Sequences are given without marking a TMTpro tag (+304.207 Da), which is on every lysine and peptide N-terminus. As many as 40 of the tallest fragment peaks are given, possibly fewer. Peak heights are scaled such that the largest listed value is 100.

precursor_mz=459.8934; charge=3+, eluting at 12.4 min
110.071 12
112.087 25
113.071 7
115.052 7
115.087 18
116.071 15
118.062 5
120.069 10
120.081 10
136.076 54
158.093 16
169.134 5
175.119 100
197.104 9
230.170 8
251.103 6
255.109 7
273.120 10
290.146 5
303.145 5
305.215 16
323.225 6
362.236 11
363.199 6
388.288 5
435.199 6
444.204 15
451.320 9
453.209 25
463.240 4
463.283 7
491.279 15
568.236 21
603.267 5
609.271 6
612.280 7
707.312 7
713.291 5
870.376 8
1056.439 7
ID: GEYRDYDR
Confidence in the match: high, 99%
Monoisotopic mass: 1376.6645 Da
Bond coverage: 6 of 7
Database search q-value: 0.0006
Protein's organism: Homo sapiens
Interpreted peaks: y1 (175.12); y2 (290.15); y3 (453.21); y4 (568.24); y6++ (444.20); b1 (362.24); b2 (491.28); b5++ (463.24); y1-NH3 (158.09); y2-NH3 (273.12); y3-H2O (435.20); y5-NH3 (707.31); y6-NH3 (870.38); a2 (463.28); imm R-NH3 (112.09); imm Y (136.08); cleaved tag (305.22)

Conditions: organism=Homo sapiens. Recorded for this sample: strain: LNCaP; material: nuclear lysate. Protease for the digest: trypsin. Spectra were recorded on Orbitrap Exploris 480 using HCD fragmentation.